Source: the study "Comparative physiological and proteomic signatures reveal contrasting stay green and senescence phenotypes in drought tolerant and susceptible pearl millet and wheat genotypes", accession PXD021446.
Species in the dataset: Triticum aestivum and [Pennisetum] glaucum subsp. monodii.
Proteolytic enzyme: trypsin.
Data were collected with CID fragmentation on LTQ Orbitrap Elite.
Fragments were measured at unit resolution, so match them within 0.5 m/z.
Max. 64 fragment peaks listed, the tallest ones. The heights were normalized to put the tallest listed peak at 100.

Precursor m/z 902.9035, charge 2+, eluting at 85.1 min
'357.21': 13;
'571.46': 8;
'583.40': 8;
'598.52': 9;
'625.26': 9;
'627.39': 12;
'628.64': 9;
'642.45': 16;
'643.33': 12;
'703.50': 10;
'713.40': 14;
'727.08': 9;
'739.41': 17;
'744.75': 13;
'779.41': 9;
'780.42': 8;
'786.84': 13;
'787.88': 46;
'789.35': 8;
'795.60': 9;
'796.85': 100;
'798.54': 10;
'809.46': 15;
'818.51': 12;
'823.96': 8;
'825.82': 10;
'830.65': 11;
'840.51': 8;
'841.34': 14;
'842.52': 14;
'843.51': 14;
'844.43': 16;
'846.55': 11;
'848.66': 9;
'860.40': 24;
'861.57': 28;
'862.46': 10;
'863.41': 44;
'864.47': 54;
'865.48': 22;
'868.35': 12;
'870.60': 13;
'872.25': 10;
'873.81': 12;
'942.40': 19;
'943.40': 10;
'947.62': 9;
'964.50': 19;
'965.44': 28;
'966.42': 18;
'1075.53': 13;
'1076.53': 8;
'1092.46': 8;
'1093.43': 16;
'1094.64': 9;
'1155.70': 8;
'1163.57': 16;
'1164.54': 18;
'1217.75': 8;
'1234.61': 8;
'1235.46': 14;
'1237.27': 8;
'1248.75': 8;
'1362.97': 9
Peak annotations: 863.41 y7, 964.50 y8, 1092.46 y9, 1163.57 y10, 1234.61 y11, 642.45 b6, 713.40 b7, 841.34 b8, 942.40 b9, 1075.53 y9-17, 1217.75 y11-17, 625.26 b6-17, 943.40 b9 isotope, 1076.53 y9-17 isotope
Candidate peptides:
* VDPMQAAQTPVDDMMR [0.90]
Elemental formula: C73H121N21O26S3; Bond coverage: 5 of 15; Precursor neutral mass: 1803.792 Da